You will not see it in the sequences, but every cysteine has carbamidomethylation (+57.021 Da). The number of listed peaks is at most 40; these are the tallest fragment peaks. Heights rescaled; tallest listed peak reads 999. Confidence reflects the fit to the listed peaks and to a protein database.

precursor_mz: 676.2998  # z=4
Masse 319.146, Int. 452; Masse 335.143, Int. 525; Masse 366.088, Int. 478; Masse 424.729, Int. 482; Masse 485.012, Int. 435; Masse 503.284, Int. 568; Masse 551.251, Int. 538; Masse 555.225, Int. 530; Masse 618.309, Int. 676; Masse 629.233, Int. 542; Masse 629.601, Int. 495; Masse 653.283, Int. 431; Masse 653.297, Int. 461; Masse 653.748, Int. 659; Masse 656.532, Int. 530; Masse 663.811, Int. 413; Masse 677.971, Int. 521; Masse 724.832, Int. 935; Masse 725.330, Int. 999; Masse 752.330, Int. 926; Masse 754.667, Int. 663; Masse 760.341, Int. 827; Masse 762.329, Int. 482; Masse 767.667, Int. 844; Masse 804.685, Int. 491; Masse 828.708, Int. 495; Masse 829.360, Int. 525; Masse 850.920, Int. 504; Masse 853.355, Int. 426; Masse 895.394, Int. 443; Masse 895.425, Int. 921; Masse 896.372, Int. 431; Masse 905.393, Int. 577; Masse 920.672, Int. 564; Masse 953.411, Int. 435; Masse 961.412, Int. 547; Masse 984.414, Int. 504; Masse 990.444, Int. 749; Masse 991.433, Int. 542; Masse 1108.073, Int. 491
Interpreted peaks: y4 = 503.284, y5 +D = 618.309, y8 +DQE = 990.444, y12^2 = 724.832, y13^2 +A = 760.341, y19^3 = 767.667, b6 = 653.297, b8 +LE = 895.425, y9-NH3^2 = 551.251, y15-H2O^2 = 895.394, b16-H2O^2 = 905.393, y12^2 iso1 = 725.330
Rank 1: TTAQHNLECQASQDKDQEDLQSR - good
Modified residues: only the fixed ones
Peptide ends: one end was not made by the enzyme
Residues the ladder does not order: T1-Q4, H5-N6, L7-E8, C9-Q10, S12-K15, D16-E18, L20-R23

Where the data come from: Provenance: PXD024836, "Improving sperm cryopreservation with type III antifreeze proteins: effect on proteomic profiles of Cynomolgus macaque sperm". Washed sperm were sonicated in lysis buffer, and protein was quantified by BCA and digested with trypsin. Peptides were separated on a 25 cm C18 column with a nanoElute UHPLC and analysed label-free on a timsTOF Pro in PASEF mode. Digestion: trypsin. The instrument used was timsTOF Pro.